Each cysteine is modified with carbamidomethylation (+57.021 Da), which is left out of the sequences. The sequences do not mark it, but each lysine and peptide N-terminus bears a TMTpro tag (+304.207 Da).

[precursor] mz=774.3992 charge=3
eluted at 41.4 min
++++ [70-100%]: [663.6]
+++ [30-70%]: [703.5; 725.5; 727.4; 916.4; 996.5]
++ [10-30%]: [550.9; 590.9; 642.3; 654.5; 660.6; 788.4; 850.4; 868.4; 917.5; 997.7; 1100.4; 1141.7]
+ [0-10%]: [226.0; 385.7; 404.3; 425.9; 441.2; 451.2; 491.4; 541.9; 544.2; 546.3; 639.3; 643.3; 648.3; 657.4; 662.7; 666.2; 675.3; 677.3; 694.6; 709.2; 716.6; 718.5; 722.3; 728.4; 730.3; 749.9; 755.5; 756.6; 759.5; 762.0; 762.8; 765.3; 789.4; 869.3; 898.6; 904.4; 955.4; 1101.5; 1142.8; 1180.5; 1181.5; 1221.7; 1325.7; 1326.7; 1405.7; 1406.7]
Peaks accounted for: y7 (868.4); y8 +S (955.4); y10 +PQ (1180.5); y10 2+ (590.9); y12 +PQ (1405.7); y12 2+ (703.5); b1 +V (404.3); b2 +S (491.4); b4 +PS (675.3); b5 +I (788.4); b8 +QPQ (1141.7); b11 2+ +PQS (727.4); y6-H3PO4 (642.3); y6-H2O (722.3); y7-H2O (850.4); y7-H3PO4 2+ (385.7); b4-H2O (657.4); b6-H2O (898.6); b7-NH3 (996.5); b9-NH3 (1221.7); y10-H3PO4 2+ or y4 (541.9); y12-H3PO4 2+ or y11 2+ (654.5); b6 or y16 2+ (916.4); b5 13C (789.4); y7 13C (869.3); b7-NH3 13C (997.7); b8 13C (1142.8); y10 13C (1181.5); y12 13C (1406.7)
Plausible peptides:
* VSPSIQPQPQSQPTSLS(ph)R: tentative
* VSPSIQPQPQSQPTS(ph)LSR: speculative
* VS(ph)PSIQPQPQSQPTSLSR: speculative
* VSPSIQPQPQSQPT(ph)SLSR: speculative

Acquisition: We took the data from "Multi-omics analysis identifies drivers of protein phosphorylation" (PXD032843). Derived from Mus musculus. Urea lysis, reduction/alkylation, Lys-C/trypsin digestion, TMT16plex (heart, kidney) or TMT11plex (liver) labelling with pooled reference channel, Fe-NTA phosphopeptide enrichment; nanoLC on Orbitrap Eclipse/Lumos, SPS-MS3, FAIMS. Recorded for this sample: strain: Collaborative Cross strains (mixed in multiplex); material: kidney; treatment: fasted 6 hours; extract: Fe-NTA phosphopeptide enrichment; multiplexed samples: male and female mice of 58 Collaborative Cross strains plus pooled reference. The sample was digested using trypsin. These are CID spectra. Fragment tolerance: 0.5 m/z.